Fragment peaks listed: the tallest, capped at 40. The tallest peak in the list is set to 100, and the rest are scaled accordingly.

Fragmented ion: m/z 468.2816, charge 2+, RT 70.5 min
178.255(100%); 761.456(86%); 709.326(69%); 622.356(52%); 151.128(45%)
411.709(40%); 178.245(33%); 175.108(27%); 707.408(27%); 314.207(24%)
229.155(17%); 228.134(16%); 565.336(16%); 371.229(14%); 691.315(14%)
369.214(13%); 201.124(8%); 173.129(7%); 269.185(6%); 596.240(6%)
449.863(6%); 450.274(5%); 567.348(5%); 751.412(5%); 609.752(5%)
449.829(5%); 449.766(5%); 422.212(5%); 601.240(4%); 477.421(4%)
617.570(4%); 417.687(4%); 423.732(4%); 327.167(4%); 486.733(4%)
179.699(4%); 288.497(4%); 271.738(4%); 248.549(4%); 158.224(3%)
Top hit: SLLGPPPVGV, probability 99%
Modified residues: none | Formula: C44H74N10O12 | Monoisotopic mass: 934.5488 Da | Precursor error: -0.1 ppm | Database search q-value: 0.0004 | Species: Homo sapiens | Order not shown by the fragments: S1-L2, P7-V8, G9-V10
Ion assignments: a2 at 173.13, y2 at 175.11, b2 at 201.12, b3 at 314.21, b4 at 371.23, b5-18 at 450.27, b6 at 565.34, y7 at 622.36, b8 at 761.46

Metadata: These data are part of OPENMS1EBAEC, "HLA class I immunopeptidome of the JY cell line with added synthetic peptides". The sample analysed here came from Homo sapiens. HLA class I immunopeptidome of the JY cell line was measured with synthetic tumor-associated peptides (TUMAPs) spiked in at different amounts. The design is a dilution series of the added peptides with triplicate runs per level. The sample: strain: JY cell line. Digestion: none; peptides measured without protease treatment. Ions fragmented via CID.